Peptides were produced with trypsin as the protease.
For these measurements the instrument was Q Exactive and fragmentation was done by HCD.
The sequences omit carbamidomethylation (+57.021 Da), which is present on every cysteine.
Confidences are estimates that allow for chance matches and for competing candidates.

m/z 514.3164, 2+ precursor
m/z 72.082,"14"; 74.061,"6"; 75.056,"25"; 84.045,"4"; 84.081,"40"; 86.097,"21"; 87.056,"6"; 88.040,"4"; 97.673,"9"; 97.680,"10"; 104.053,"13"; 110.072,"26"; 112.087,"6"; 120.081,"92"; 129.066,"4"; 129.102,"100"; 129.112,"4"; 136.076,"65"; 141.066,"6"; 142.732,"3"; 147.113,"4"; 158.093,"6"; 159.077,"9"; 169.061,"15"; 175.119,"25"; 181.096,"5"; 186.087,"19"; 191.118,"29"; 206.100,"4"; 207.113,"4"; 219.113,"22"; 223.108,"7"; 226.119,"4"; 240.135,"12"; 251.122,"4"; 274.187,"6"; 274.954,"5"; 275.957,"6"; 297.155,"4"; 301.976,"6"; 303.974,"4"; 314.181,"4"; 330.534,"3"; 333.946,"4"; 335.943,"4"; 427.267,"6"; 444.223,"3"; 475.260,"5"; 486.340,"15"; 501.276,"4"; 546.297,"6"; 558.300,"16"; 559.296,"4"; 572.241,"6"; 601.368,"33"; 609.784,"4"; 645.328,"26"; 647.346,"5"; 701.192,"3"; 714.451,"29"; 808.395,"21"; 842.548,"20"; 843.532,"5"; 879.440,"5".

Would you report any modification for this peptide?
The answer is no.

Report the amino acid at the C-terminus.
That is arginine (R).

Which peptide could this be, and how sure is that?
GQKIDLVVR (prob. 99%)

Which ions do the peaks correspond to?
- 72.082: immonium V
- 84.045: immonium Q-NH3
- 84.081: immonium K-NH3
- 86.097: immonium L/I
- 88.040: immonium D
- 112.087: immonium R-NH3
- 129.112: immonium R
- 158.093: a2
- 169.061: b2-NH3
- 175.119: y1
- 186.087: b2
- 274.187: y2
- 297.155: b3-NH3
- 314.181: b3
- 427.267: b4
- 486.340: y4
- 601.368: y5
- 714.451: y6
- 842.548: y7
Looks chimeric with: DANRDDKNVLMHTASVNR, charge 4, m/z 514.75; its peaks: y4 475.260, y5 546.297, b5 572.241, y6 647.346